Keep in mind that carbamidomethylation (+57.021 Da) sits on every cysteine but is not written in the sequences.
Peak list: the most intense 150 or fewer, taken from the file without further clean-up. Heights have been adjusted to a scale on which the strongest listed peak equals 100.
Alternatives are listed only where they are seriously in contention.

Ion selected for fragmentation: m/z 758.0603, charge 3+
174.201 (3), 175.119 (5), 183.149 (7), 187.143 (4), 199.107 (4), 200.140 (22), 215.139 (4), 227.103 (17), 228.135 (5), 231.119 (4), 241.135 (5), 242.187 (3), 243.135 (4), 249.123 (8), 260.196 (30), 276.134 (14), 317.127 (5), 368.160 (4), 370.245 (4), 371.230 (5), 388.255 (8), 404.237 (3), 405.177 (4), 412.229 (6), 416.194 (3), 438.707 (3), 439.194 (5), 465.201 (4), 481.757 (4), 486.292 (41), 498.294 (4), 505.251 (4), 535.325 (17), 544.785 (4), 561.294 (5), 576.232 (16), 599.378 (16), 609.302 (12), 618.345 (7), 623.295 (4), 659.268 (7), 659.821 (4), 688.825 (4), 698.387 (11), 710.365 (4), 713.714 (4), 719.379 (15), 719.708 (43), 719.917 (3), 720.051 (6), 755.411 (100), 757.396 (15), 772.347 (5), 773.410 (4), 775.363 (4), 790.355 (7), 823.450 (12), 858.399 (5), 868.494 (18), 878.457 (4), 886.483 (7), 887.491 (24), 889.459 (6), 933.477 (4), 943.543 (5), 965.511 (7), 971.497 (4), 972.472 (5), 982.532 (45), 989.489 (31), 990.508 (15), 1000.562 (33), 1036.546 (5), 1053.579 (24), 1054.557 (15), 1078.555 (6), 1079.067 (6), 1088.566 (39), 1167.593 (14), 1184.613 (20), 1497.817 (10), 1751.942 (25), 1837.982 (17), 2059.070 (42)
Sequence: AKPDTFDTIVMANLGYFQLK
How sure: 0.99
Elemental formula: C105H162N24O30S | Precursor mass error: -0.8 ppm | Cleavages seen: 13 of 19 | Order taken from the database: A1-K2, P3-D7, L19-K20
Assigned peaks:
187.143  int TI-CO
200.140  b2
215.139  int TI
228.135  int NL
242.187  y2-H2O
249.123  int TF
260.196  y2
276.134  int FQ
317.127  int MAN
368.160  int GYF
370.245  y3-H2O
371.230  y3-NH3
388.255  y3
416.194  int VMAN
438.707  b8++
439.194  int YFQ
465.201  int TFDT
535.325  y4
544.785  b10++
576.232  int PDTFD
698.387  y5
755.411  y6
775.363  b7
858.399  b8-H2O
868.494  y7
965.511  y8-NH3
971.497  b9-H2O
972.472  b9-NH3
982.532  y8
989.489  b9
1036.546  y9-NH3
1053.579  y9
1088.566  b10
1167.593  y10-NH3
1184.613  y10
1497.817  y13

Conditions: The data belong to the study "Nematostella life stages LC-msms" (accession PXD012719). Sample from Nematostella vectensis. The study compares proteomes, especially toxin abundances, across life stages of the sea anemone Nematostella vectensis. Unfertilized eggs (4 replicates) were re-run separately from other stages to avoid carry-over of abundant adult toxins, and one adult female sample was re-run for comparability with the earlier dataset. Digest: trypsin. Spectra were acquired on Q Exactive. The peak lists were processed by MaxQuant, which moves fragments of known charge to their 1+ m/z.